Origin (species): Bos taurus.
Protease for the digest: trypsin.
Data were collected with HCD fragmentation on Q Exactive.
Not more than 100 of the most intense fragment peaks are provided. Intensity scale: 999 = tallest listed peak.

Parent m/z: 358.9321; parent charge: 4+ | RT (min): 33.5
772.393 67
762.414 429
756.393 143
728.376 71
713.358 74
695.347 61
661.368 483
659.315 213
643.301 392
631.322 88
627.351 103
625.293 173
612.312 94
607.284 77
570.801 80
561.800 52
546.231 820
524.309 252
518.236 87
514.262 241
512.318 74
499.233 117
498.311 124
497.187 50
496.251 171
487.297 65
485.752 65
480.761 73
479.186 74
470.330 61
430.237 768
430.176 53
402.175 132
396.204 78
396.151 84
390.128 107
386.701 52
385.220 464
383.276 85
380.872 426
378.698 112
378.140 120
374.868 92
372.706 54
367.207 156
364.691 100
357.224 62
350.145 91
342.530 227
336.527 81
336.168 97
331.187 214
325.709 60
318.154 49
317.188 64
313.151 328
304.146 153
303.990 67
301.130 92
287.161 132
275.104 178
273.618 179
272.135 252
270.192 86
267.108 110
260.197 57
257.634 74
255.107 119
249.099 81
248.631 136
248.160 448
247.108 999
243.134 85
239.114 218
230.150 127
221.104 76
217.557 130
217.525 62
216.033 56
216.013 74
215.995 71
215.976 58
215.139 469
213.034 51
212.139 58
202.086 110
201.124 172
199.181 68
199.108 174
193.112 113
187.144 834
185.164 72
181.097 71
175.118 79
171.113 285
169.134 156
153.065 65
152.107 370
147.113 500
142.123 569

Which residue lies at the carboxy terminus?
K, lysine.

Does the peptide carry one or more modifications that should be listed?
No, there is none to report.

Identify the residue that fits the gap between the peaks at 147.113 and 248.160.
The distance between the peaks is 101.047, which fits the residue mass of threonine (T), 101.048.

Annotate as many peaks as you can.
147.113 is y1; 193.112 is y3^2; 230.150 is y2-18; 248.160 is y2; 248.631 is y4-18^2; 257.634 is y4^2; 273.618 is b4-18^2; 275.104 is b2-18; 313.151 is y5-18^2; 342.530 is y8^3; 367.207 is y3-18; 378.140 is EEH-18 internal; 378.698 is y6^2; 380.872 is y9^3; 383.276 is RLL internal; 385.220 is y3; 386.701 is b6-18^2; 390.128 is b3-18; 396.151 is EEH internal; 496.251 is y4-18; 512.318 is RLLE internal; 514.262 is y4; 546.231 is b4-18; 561.800 is y9-18^2; 570.801 is y9^2; 625.293 is y5-18; 643.301 is y5; 659.315 is b5-18; 756.393 is y6; 772.393 is b6-18

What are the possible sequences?
- EYDRLLEEHTK [99%]

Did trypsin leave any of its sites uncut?
Cleavage did not occur after R4; the total is 1.

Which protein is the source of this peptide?
B-cell receptor-associated protein (BCAP31, Q5E9F1), residues 221 to 231.

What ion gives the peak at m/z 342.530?
The annotation at m/z 342.530 is y8^3, which stands for the last 8 residues (RLLEEHTK), charge 3+.